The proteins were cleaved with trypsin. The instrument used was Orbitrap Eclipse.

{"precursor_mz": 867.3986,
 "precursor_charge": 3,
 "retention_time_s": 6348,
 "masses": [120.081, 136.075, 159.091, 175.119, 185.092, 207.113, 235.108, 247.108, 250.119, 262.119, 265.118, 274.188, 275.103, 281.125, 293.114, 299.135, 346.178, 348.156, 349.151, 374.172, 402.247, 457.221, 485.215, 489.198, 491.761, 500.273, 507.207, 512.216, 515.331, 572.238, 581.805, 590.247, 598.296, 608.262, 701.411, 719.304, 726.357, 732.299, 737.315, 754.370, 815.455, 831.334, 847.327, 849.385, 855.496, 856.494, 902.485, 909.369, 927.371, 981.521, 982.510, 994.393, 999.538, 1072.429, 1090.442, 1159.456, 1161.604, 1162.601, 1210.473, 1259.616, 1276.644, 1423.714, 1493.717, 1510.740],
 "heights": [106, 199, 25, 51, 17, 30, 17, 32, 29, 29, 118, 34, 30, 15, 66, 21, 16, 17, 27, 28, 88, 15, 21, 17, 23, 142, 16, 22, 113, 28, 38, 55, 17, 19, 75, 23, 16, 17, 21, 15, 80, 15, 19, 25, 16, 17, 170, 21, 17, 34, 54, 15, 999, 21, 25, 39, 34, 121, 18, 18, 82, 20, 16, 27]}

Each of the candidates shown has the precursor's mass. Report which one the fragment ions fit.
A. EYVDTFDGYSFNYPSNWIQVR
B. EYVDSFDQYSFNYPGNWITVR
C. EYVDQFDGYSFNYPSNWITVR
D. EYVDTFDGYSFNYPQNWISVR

A, sequence EYVDTFDGYSFNYPSNWIQVR. A count of matched b and y ions gives 19 for A, 4 for B, 4 for C and 15 for D.

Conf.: near certain, 99%
Assigned peaks: 120.08 [Imm-F] | 136.08 [Imm-Y] | 159.09 [Imm-W] | 175.12 [y1] | 185.09 [int. PS] | 207.11 [int. SF-CO] | 235.11 [int. SF] | 262.12 [int. FN] | 265.12 [a2] | 274.19 [y2] | 275.10 [b2-H2O] | 281.13 [int. PSN-H2O] | 293.11 [b2] | 299.14 [int. PSN] | 348.16 [int. YPS] | 349.15 [int. SFN] | 374.17 [b3-H2O] | 402.25 [y3] | 485.22 [int. PSNW] | 489.20 [b4-H2O] | 491.76 [y8-NH3²⁺] | 500.27 [y8²⁺] | 507.21 [b4] | 512.22 [int. YSFN] | 515.33 [y4] | 581.81 [y9²⁺] | 590.25 [b5-H2O] | 598.30 [int. PSNWI] | 608.26 [b5] | 701.41 [y5] | 726.36 [int. PSNWIQ] | 737.32 [b6-H2O] | 815.46 [y6] | 902.49 [y7] | 909.37 [b8-H2O] | 927.37 [b8] | 981.52 [y8-H2O] | 982.51 [y8-NH3] | 999.54 [y8] | 1072.43 [b9-H2O] | 1090.44 [b9] | 1159.46 [b10-H2O] | 1162.60 [y9] | 1259.62 [y10-NH3] | 1276.64 [y10] | 1423.71 [y11] | 1493.72 [y12-NH3] | 1510.74 [y12]